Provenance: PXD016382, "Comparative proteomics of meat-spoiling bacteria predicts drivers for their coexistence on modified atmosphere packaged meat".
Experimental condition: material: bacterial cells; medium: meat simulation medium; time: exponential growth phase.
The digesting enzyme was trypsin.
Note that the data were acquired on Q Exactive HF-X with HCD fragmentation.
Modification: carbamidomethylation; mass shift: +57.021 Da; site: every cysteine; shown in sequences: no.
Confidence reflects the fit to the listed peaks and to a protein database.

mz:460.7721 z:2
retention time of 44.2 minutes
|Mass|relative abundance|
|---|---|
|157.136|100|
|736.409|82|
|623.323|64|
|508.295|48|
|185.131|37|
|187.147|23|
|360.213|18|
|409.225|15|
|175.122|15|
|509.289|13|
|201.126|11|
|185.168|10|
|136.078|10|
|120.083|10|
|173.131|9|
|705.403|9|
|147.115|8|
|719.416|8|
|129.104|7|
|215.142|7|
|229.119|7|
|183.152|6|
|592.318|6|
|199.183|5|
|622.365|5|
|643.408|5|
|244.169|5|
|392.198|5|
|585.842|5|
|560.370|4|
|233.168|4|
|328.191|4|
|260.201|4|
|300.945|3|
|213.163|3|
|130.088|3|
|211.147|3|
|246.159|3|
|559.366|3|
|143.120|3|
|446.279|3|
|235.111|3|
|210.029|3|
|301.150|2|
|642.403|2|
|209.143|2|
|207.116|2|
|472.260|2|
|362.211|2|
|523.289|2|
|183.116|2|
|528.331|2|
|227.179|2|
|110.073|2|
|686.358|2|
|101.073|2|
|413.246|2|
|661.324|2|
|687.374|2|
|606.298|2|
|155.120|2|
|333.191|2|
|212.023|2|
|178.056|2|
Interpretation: AIIDVYAR - firm
Mods: none
Chemical formula: C42H69N11O12
Calculated monoisotopic mass: 919.5127 Da
Bonds covered: 6 of 7
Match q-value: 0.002
From protein: Enolase (eno, A0A1D2K5L8)
Cleavage: one end was not made by the enzyme
Residues whose order the peaks leave open: A1-I2
Identified fragments:
* 157.14 = a2
* 736.41 = y6
* 623.32 = y5
* 508.30 = y4
* 185.13 = b2
* 409.23 = y3
* 175.12 = y1
* 201.13 = int ID-CO
* 136.08 = immonium Y
* 229.12 = int ID
* 199.18 = int II-CO
* 392.20 = y3-NH3
* 328.19 = int IDV
* 246.16 = y2
* 235.11 = int YA
* 207.12 = int YA-CO
* 227.18 = int II
* 413.25 = b4
* 606.30 = y5-NH3